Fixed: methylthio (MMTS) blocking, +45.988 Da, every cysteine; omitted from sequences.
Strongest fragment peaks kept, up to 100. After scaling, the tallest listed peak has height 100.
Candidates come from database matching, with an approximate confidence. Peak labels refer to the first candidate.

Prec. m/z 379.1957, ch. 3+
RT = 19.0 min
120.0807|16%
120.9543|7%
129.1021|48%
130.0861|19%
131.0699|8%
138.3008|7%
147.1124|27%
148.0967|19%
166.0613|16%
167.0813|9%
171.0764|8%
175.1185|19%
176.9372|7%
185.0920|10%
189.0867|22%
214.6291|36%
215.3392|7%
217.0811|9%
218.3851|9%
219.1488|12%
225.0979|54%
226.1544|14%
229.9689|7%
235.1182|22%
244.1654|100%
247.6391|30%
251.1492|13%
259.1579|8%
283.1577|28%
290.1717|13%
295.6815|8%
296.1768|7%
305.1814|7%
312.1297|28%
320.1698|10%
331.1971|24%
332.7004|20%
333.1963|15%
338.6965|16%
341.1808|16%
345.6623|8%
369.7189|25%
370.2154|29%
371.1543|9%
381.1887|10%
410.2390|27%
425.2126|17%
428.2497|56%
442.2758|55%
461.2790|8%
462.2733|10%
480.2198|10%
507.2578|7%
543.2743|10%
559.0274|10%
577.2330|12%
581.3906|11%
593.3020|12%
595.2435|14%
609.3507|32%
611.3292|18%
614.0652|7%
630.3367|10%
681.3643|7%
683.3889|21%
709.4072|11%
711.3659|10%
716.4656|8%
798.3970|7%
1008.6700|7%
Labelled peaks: {"244.1654": "y2", "428.2497": "y4", "129.1021": "y1-H2O", "214.6291": "y4^2", "312.1297": "int. SHS", "147.1124": "y1", "410.2390": "y4-H2O", "331.1971": "y3", "130.0861": "y1-NH3", "425.2126": "b4", "226.1544": "y2-H2O", "593.3020": "b6", "711.3659": "y7", "320.1698": "b3-H2O", "543.2743": "y5", "371.1543": "int. SPAD", "345.6623": "b7-H2O^2", "798.3970": "y8"}
Call: LSHSPADPSPK (almost certain)
Modifications: none; Molecular formula: C49H78N14O17; Precursor mass error: -1.5 ppm; Intensity explained: 38%; Bond coverage: 7 of 10; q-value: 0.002; Measured neutral mass: 1134.565 Da

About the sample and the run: The material is from Marchantia polymorpha. Proteolysis: trypsin. Measured on Orbitrap Exploris 480 (HCD).